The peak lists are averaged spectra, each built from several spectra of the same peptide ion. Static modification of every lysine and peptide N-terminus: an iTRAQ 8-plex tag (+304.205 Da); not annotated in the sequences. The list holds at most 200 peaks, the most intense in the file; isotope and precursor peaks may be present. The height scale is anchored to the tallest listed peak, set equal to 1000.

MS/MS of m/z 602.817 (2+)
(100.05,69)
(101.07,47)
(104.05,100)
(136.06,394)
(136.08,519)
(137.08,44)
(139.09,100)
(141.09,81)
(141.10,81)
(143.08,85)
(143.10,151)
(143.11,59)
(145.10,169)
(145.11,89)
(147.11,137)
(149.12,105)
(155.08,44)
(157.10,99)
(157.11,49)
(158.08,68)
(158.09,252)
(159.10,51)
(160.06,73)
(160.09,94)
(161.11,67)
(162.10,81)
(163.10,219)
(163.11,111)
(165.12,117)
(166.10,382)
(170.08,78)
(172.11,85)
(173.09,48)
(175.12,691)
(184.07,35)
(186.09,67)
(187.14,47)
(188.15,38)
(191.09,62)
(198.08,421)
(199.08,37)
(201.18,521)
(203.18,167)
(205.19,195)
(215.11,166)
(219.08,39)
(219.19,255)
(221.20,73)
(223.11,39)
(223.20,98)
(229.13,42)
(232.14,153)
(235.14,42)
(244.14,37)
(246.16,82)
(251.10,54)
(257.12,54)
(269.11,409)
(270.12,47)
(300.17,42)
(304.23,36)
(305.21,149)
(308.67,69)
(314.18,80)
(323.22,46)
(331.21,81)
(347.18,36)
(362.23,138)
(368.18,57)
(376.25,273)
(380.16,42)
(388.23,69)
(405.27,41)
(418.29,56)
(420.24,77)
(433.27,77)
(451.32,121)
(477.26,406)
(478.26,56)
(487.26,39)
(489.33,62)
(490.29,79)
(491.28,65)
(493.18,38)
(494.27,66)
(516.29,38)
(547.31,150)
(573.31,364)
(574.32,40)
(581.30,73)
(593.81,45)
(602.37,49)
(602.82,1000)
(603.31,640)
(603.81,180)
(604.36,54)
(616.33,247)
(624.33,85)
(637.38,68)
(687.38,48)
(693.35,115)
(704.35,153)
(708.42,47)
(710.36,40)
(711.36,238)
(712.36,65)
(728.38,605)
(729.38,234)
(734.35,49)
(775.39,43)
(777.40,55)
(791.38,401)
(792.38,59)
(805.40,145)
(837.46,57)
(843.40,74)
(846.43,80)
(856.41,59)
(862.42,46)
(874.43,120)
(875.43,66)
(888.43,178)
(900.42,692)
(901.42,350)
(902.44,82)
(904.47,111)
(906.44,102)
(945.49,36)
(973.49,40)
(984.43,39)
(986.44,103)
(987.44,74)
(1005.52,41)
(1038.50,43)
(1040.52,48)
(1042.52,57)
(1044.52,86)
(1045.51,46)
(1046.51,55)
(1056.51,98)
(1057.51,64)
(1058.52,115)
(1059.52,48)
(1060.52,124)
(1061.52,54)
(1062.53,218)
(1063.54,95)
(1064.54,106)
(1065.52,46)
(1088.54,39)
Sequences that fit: {"GDFSYVGR": "secure"}
Modified residues: only the fixed ones; Molecular formula: C47[13C]7H81N14[15N]O16; Calculated monoisotopic mass: 1203.6191 Da; Explained intensity: 34%; Bonds covered: 7 of 7; Taxon: Escherichia coli
Matched peaks: precursor(2+) = 602.82 | y1 = 175.12 | precursor(2+) M+1 = 603.31 | y6 = 728.38 | immonium Y = 136.08 | b2 = 477.26 | y1-17 = 158.09 | b4 = 711.36 | y6 M+1 = 729.38 | precursor(2+) M+2 = 603.81 | y2-17 = 215.11 | y2 = 232.14 | whole tag = 305.21 | b1 = 362.23 | b5 = 874.43 | b4-18 = 693.35 | b3 = 624.33 | y3 = 331.21 | y3-17 = 314.18 | a5 = 846.43 | y7 = 843.40 | y5 = 581.30 | b5 M+1 = 875.43 | y4 = 494.27 | b4 M+1 = 712.36 | b5-18 = 856.41 | b2 M+1 = 478.26 | y1-18 = 157.11 | precursor-18(2+) = 593.81 | immonium Y M+1 = 137.08 | b6 = 973.49 | y6-18 = 710.36 | a6 = 945.49

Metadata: The material is from Escherichia coli. Fragmentation technique: HCD.